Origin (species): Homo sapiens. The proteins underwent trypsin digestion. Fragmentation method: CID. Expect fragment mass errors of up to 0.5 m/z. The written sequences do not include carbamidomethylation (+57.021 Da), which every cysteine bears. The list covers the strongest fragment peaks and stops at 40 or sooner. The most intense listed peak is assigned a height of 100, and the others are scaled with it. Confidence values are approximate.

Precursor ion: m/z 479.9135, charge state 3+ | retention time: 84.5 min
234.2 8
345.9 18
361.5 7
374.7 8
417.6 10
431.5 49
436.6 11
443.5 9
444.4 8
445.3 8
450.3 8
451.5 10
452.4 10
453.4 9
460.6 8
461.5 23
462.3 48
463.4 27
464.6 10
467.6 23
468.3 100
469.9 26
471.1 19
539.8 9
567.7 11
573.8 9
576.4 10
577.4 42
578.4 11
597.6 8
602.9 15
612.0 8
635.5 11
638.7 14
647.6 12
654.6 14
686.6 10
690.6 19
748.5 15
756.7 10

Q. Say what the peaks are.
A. 431.5 = b9^2 | 577.4 = y5 | 690.6 = y6 | 748.5 = b8 | 602.9 = b12^2 or y11-H2O^2 | 647.6 = y12^2 | 635.5 = b7 | 578.4 = y5+i | 576.4 = y10^2 | 234.2 = y2 | 612.0 = y11^2 | 374.7 = b8^2

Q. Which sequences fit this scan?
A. GSAASTCILTIESK
Reliability: secure
Other contenders: none in contention

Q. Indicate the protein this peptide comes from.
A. Nexilin (NEXN, Q0ZGT2), residues 661 to 674.